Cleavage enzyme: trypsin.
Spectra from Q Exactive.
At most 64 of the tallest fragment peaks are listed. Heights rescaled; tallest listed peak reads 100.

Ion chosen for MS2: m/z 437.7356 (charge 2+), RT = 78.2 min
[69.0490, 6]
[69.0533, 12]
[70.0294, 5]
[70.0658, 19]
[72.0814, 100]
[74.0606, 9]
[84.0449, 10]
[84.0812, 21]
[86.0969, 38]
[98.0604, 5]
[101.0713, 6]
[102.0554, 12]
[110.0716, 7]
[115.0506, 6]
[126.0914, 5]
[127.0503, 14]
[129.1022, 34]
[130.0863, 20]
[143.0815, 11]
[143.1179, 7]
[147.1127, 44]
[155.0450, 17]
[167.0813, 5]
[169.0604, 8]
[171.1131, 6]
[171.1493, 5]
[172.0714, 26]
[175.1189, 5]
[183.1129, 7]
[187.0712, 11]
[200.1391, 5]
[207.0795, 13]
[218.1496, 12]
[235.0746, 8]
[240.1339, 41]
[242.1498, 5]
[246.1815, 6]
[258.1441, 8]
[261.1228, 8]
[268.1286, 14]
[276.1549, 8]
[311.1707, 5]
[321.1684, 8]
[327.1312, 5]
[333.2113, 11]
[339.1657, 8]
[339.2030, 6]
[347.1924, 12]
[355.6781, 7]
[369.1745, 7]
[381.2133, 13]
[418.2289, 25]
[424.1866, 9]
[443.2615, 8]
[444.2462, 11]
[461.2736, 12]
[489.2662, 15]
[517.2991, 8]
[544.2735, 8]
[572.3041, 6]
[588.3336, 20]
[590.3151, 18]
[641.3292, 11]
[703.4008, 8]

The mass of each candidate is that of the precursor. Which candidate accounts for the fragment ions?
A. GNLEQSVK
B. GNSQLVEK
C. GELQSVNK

A - GNLEQSVK.

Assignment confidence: near certain, 99%
Peak annotations:
- 72.0814: imm(V)
- 84.0449: imm(E-H2O)
- 84.0812: imm(K-NH3)
- 86.0969: imm(L/I)
- 101.0713: imm(Q)
- 102.0554: imm(E)
- 129.1022: y1-H2O
- 130.0863: y1-NH3
- 147.1127: y1
- 155.0450: b2-NH3
- 172.0714: b2
- 246.1815: y2
- 268.1286: b3-NH3
- 333.2113: y3
- 443.2615: y4-H2O
- 444.2462: y4-NH3
- 461.2736: y4
- 572.3041: y5-H2O
- 590.3151: y5
- 703.4008: y6